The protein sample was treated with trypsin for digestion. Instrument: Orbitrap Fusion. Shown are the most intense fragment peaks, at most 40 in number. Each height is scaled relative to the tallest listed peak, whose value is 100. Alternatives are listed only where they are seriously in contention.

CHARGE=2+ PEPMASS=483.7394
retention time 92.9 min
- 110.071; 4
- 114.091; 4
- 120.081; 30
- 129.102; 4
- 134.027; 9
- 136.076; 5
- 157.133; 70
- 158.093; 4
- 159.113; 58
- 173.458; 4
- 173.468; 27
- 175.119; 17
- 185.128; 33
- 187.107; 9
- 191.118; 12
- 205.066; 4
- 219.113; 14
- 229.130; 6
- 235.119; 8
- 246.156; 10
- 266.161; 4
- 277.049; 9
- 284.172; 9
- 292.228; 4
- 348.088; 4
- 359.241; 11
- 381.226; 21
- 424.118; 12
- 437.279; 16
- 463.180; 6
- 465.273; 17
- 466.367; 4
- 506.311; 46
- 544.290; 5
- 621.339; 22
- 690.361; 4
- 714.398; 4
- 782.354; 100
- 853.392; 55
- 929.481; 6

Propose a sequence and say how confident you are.
LAC[Carboxymethyl]DFLAR (high, 99%)

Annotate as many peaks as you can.
  120.081 F immonium
  157.133 a2
  158.093 y1-17
  175.119 y1
  185.128 b2
  229.130 y2-17
  246.156 y2
  277.049 internal C[Carboxymethyl]D
  348.088 internal AC[Carboxymethyl]D
  359.241 y3
  424.118 internal C[Carboxymethyl]DF
  506.311 y4
  621.339 y5
  782.354 y6
  853.392 y7